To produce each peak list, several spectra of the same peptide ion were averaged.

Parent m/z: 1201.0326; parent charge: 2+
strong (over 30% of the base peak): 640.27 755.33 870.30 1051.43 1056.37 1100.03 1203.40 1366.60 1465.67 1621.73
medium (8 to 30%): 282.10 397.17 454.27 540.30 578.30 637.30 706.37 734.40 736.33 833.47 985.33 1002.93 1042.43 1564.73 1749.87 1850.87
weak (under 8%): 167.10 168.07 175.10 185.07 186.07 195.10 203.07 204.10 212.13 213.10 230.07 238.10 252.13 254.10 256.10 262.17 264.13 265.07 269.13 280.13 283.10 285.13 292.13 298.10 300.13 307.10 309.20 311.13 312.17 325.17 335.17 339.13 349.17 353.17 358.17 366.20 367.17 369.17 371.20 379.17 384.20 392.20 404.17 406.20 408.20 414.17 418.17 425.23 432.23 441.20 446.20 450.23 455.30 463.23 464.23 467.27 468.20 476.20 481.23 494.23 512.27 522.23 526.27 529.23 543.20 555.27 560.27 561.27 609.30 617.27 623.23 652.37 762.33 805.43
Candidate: DSPPPGTQGVVYFADDDNTYSR (99%)
PTMs: none
Calculated mass: 2400.0506 Da
Explained intensity: 74%
Bond coverage: 19 of 21
Annotation: 185.07: b2-18, 203.07: b2, 262.17: y2, 282.10: b3-18, 300.13: b3, 369.17: a4, 379.17: b4-18, 397.17: b4, 408.20: y3-17, 425.23: y3, 476.20: b5-18, 494.23: b5, 526.27: y4, 623.23: y5-17, 640.27: y5, 652.37: b7, 755.33: y6, 762.33: b8-18, 870.30: y7, 985.33: y8, 1002.93: y18^2+, 1042.43: y19-18^2+, 1051.43: y19^2+, 1056.37: y9, 1100.03: y20^2+, 1203.40: y10, 1366.60: y11, 1465.67: y12, 1564.73: y13, 1621.73: y14, 1749.87: y15, 1850.87: y16

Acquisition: The sample derives from Rattus norvegicus. Fragmentation used: CID. Fragments were measured at unit resolution, so match them within 0.5 m/z.